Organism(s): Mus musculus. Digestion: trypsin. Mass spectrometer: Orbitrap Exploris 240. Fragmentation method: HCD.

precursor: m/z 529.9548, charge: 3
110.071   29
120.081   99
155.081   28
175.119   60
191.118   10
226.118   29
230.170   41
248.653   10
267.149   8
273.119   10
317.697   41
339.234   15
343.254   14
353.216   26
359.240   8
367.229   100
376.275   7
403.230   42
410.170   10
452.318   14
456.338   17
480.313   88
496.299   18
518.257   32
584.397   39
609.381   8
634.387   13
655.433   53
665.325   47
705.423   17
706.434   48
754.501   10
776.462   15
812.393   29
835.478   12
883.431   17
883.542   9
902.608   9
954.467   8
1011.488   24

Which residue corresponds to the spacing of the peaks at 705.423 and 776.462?
The gap equals 71.039 and corresponds to alanine (A), which has a residue mass of 71.037.

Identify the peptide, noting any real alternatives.
(tmt)-HIPGAAFFDIDR
Probability correct: 99%

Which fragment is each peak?
175.119  y(1)
403.230  y(3)
518.257  y(4)
665.325  y(5)
812.393  y(6)
883.431  y(7)
954.467  y(8)
1011.488  y(9)
367.229  b(1)
480.313  b(2)
634.387  b(4)
317.697  b(4)^2+
705.423  b(5)
353.216  b(5)^2+
776.462  b(6)
273.119  y(2)-NH3
339.234  a(1)
452.318  a(2)
155.081  internal-PG
226.118  internal-PGA
410.170  internal-FFD
110.071  Imm-H
120.081  Imm-F
230.170  whole tag
Likely interfering peptide: (tmt)-LLQAVEPIHLAR, charge 3, m/z 530.33; its peaks: y(3) 359.240, b(2) 456.338, y(4) 496.299, b(3) 584.397, y(5) 609.381, b(4) 655.433, y(6) 706.434, b(5) 754.501, y(7) 835.478, b(6) 883.542